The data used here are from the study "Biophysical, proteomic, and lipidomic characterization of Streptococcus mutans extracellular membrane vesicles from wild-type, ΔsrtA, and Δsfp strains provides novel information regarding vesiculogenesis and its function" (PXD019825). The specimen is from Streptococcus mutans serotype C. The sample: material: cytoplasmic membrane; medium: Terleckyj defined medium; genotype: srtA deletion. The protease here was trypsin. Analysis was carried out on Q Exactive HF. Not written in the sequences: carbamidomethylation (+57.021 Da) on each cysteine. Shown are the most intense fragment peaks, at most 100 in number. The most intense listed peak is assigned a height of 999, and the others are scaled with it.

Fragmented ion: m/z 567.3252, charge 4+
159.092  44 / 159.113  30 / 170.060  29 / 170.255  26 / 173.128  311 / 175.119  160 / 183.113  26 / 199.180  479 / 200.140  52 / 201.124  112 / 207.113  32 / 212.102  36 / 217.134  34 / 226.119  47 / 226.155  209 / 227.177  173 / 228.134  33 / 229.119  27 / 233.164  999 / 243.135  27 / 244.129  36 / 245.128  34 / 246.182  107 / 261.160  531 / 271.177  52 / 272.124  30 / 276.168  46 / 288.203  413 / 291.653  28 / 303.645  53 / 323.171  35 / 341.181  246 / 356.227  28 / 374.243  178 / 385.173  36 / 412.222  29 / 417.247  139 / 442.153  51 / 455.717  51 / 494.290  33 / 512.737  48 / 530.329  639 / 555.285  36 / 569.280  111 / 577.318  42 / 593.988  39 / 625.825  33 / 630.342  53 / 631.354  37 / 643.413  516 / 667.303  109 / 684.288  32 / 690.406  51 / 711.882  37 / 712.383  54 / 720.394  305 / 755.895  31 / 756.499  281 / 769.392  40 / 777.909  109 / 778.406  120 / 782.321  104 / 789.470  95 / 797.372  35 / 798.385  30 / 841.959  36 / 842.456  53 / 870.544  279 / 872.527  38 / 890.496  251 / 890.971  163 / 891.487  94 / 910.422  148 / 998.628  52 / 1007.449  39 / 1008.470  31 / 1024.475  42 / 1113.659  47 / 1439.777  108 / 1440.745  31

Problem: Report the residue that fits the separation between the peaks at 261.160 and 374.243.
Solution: A difference of 113.083 is observed; it matches leucine or isoleucine (L/I), residue mass 113.084.

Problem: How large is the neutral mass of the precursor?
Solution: Taking the proton mass 1.00728 off the m/z and then multiplying by 4 gives 2265.272 Da.

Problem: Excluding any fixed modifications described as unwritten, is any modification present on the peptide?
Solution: No, nothing to report.

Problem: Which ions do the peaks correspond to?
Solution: 175.119 y1; 288.203 y2; 417.247 y3; 530.329 y4; 643.413 y5; 756.499 y6; 870.544 y7; 998.628 y8; 1113.659 y9; 1439.777 y12; 720.394 y12^2; 777.909 y13^2; 841.959 y14^2; 593.988 y15^3; 261.160 b2; 374.243 b3; 577.318 b10^2; 755.895 b13^2; 271.177 y2-17; 711.882 y12-17^2; 769.392 y13-17^2; 356.227 b3-18; 625.825 b11-18^2; 233.164 a2; 199.180 int LL-28; 200.140 int NI-28; 212.102 int PN; 226.155 int PK; 227.177 int LL; 228.134 int NI; 243.135 int LE; 244.129 int KD; 341.181 int PKD; 667.303 int PKDPND; 712.383 y12-17^2 isotope; 778.406 y13^2 isotope; 842.456 y14^2 isotope

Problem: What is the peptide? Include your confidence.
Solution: FLLLPKDPNDDKNIILEIR
Probability correct: 0.99

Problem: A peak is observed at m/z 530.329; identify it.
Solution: m/z 530.329 is y4: the last 4 residues (LEIR), charge 1+.

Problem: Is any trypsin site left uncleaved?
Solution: Count: 2. Location: after K6 and K12.